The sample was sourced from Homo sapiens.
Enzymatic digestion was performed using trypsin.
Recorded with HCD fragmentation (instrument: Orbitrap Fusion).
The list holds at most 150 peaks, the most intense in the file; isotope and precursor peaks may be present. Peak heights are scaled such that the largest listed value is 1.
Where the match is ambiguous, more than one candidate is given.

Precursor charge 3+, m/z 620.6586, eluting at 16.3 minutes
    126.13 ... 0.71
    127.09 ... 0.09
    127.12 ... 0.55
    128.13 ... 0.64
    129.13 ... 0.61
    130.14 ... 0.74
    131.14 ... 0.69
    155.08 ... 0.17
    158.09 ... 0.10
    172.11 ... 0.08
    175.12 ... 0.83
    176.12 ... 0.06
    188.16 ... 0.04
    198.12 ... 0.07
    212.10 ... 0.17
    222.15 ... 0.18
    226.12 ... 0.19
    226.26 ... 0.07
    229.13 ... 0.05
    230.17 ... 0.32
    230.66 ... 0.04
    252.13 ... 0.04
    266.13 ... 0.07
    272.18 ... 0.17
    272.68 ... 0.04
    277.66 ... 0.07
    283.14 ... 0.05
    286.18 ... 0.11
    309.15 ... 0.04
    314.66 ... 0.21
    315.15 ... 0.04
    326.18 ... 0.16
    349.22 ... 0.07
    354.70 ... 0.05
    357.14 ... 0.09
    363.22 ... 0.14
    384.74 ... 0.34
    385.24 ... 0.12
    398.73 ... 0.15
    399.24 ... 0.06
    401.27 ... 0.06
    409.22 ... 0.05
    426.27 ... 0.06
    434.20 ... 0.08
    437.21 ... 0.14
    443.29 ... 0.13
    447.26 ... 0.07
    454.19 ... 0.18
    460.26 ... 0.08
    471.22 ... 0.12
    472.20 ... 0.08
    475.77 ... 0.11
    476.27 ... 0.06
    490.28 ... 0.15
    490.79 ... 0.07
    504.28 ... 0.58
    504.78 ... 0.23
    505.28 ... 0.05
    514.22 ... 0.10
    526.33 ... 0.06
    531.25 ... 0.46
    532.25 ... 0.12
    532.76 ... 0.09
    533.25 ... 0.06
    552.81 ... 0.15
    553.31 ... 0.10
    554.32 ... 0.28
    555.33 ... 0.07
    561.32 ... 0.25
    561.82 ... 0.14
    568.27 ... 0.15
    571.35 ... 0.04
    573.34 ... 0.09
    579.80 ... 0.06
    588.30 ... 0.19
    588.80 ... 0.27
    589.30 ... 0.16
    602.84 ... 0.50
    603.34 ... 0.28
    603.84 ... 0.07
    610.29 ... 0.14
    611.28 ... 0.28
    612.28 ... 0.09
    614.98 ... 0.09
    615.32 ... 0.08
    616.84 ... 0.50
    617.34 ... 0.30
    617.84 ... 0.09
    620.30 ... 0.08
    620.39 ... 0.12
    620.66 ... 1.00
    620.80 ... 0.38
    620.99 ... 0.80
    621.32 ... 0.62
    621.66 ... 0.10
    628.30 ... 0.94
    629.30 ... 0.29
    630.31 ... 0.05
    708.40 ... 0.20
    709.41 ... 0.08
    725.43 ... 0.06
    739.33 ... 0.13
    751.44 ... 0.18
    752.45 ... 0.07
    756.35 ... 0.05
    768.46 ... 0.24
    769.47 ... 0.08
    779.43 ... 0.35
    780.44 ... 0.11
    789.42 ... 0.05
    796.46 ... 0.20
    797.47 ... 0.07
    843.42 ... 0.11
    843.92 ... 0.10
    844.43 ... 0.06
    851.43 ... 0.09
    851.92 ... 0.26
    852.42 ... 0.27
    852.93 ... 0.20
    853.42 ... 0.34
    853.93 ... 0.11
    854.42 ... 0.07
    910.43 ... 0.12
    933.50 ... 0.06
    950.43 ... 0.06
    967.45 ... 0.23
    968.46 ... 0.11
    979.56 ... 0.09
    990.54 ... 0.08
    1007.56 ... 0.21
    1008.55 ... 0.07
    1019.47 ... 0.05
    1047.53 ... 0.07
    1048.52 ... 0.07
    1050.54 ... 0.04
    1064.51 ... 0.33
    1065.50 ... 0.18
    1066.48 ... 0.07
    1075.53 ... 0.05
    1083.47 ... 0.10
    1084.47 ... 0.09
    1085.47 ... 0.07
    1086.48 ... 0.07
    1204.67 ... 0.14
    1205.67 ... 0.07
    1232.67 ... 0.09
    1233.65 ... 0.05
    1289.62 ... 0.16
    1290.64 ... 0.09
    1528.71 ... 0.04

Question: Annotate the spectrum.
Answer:
m/z 175.12: y1
m/z 434.20: y4
m/z 531.25: y5
m/z 266.13: y5++
m/z 628.30: y6
m/z 314.66: y6++
m/z 853.42: y8
m/z 910.43: y9
m/z 967.45: y10
m/z 1064.51: y11
m/z 568.27: y12++
m/z 1289.62: y14
m/z 443.29: b2
m/z 222.15: b2++
m/z 571.35: b3
m/z 286.18: b3++
m/z 725.43: b5
m/z 363.22: b5++
m/z 796.46: b6
m/z 398.73: b6++
m/z 447.26: b7++
m/z 475.77: b8++
m/z 1007.56: b9
m/z 504.28: b9++
m/z 552.81: b10++
m/z 1232.67: b11
m/z 616.84: b11++
m/z 843.42: b16++
m/z 158.09: y1-NH3
m/z 514.22: y5-NH3
m/z 610.29: y6-H2O
m/z 611.28: y6-NH3
m/z 739.33: y7-NH3
m/z 950.43: y10-NH3
m/z 426.27: b2-NH3
m/z 554.32: b3-NH3
m/z 277.66: b3-NH3++
m/z 708.40: b5-NH3
m/z 354.70: b5-NH3++
m/z 779.43: b6-NH3
m/z 933.50: b8-NH3
m/z 990.54: b9-NH3
m/z 768.46: a6
m/z 979.56: a9
m/z 1204.67: a11
m/z 614.98: p-NH3+++
m/z 620.66: p+++
m/z 127.09: PG-CO internal
m/z 155.08: PG internal
m/z 198.12: QP-CO internal
m/z 212.10: PGG internal
m/z 226.12: QP internal
m/z 252.13: PPG internal
m/z 283.14: QPG internal
m/z 309.15: PGGP internal
m/z 357.14: PGSD internal
m/z 437.21: PGGPQ internal
m/z 454.19: PPGSD internal
m/z 230.17: cleaved tag
m/z 126.13: reporter
m/z 127.12: reporter
m/z 128.13: reporter
m/z 129.13: reporter
m/z 130.14: reporter
m/z 131.14: reporter
m/z 176.12: y1 M+1
m/z 315.15: y6++ M+1
m/z 399.24: b6++ M+1
m/z 476.27: b8++ M+1
m/z 504.78: b9++ M+1
m/z 532.25: y5 M+1
m/z 533.25: y5 M+2
m/z 553.31: b10++ M+1
m/z 555.33: b3-NH3 M+1
m/z 612.28: y6-NH3 M+1
m/z 615.32: p-NH3+++ M+1
m/z 617.34: b11++ M+1
m/z 617.84: b11++ M+2
m/z 620.99: p+++ M+1
m/z 629.30: y6 M+1
m/z 630.31: y6 M+2
m/z 709.41: b5-NH3 M+1
m/z 769.47: a6 M+1
m/z 780.44: b6-NH3 M+1
m/z 797.47: b6 M+1
m/z 843.92: b16++ M+1
m/z 844.43: b16++ M+2
m/z 854.42: y8 M+1
m/z 968.46: y10 M+1
m/z 1008.55: b9 M+1
m/z 1205.67: a11 M+1

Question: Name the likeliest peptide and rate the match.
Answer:
#1 [TMT6plex]-GRQPGAPGGPQPPGSDR - 99%